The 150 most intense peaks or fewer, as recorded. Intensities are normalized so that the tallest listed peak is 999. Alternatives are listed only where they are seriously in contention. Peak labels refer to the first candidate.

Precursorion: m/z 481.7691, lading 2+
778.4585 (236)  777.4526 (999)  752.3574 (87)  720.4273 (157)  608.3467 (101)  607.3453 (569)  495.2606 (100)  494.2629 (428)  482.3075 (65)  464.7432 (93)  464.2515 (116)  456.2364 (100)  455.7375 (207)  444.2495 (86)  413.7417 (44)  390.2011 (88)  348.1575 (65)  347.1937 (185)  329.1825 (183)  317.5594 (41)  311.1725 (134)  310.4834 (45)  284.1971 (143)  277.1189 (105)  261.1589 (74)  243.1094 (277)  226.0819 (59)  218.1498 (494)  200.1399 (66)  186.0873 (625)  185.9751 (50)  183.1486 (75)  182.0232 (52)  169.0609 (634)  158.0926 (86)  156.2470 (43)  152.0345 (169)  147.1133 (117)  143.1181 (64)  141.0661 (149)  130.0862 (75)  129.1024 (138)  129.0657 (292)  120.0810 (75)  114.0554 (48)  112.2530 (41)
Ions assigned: y1 +K = 147.1133, y2 +A = 218.1498, y3 +E = 347.1937, y4 +F = 494.2629, y5 +L = 607.3453, y6 +L = 720.4273, y7 +G = 777.4526, b2 +GQ = 186.0873, b3 +G = 243.1094, y1-H2O = 129.1024, y1-NH3 = 130.0862, y2-H2O = 200.1399, y3-H2O = 329.1825, y8-H2O++ = 444.2495, b2-NH3 = 169.0609, b3-NH3 = 226.0819, a2 = 158.0926, internal LF = 261.1589, internal FE = 277.1189, internal GLL = 284.1971, internal FEA = 348.1575, internal LFE = 390.2011, imm(F) = 120.0810, y5 isotope = 608.3467, y7 isotope = 778.4585
Candidate: GQGLLFEAK - high, 99%
Molecular formula: C44H71N11O13; Calculated monoisotopic mass: 961.5233 Da; Share of listed intensity explained: 75%; Observed mass: 961.524 Da; Order not shown by the fragments: G1-Q2

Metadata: The study's record names Ramazzottius varieornatus and Hypsibius exemplaris. Protease for the digest: trypsin. For these measurements the instrument was Orbitrap Exploris 480 and fragmentation was done by HCD.